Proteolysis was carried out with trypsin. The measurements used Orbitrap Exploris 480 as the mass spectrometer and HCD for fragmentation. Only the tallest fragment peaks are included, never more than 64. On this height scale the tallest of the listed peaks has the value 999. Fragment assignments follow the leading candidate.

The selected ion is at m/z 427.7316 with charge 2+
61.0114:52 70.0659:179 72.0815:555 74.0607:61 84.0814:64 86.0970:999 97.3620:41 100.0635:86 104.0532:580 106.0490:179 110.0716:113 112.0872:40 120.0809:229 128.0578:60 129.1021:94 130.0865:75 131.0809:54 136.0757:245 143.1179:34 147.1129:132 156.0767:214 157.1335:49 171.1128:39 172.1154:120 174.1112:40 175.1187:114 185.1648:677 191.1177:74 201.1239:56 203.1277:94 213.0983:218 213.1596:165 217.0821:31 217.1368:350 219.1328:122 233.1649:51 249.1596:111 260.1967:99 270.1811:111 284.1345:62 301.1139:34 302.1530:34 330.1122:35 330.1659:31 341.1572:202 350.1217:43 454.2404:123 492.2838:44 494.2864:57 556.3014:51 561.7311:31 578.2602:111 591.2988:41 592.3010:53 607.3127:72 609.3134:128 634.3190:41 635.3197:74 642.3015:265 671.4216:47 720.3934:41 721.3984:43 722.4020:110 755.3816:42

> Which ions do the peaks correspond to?
ion	m/z
y1+ +H	156.0767
y2+ +G	213.0983
y3+ +A	284.1345
y4+ +G	341.1572
y5+ +I	454.2404
y7+ +GM	642.3015
y8+ +L	755.3816
b2+ +VL	213.1596
b3+ +G	270.1811
a2+	185.1648
int LG-CO	143.1179
int LG	171.1128
int LGM	302.1530
Imm-V	72.0815
Imm-L/I	86.0970
Imm-M	104.0532
Imm-H	110.0716

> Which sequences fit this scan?
VLGMIGAGH (confident)

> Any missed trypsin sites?
Zero.

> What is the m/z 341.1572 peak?
m/z: 341.1572 | Ion: y4+ | Description: the last 4 residues (GAGH), charge 1+

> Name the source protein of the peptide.
Iminosuccinate reductase (bhcD, A1B8Z0), residues 129 to 137.

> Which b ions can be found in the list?
b2 and b3.